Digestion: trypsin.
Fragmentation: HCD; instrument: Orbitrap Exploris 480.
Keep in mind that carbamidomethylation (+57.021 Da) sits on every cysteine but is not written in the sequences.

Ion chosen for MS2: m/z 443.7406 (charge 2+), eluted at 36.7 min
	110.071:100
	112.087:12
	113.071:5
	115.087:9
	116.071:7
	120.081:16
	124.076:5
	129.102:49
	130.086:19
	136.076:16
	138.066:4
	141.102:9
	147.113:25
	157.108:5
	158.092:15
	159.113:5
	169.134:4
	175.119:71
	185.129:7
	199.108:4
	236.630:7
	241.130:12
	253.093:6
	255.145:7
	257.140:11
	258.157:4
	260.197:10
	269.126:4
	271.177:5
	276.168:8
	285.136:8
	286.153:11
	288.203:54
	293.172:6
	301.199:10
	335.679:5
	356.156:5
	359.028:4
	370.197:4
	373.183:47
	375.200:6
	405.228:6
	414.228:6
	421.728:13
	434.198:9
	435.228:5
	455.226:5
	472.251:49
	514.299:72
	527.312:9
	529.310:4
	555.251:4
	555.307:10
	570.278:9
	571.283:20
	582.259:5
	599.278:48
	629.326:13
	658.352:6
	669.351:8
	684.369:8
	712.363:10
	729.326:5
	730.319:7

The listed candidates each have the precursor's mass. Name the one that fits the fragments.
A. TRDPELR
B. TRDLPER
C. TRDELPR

The answer is TRDPELR, option A. Matching b and y ions: 8 for A, 6 for B and 6 for C.

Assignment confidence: 0.85
Assigned peaks:
112.087	imm R-NH3
157.108	y(1)-H2O
158.092	y(1)-NH3
175.119	y(1)
241.130	b(2)-NH3
258.157	b(2)
271.177	y(2)-NH3
288.203	y(2)
356.156	b(3)-NH3
373.183	b(3)
435.228	prec-NH3^2
514.299	y(4)
571.283	a(5)
599.278	b(5)
629.326	y(5)
684.369	a(6)
712.363	b(6)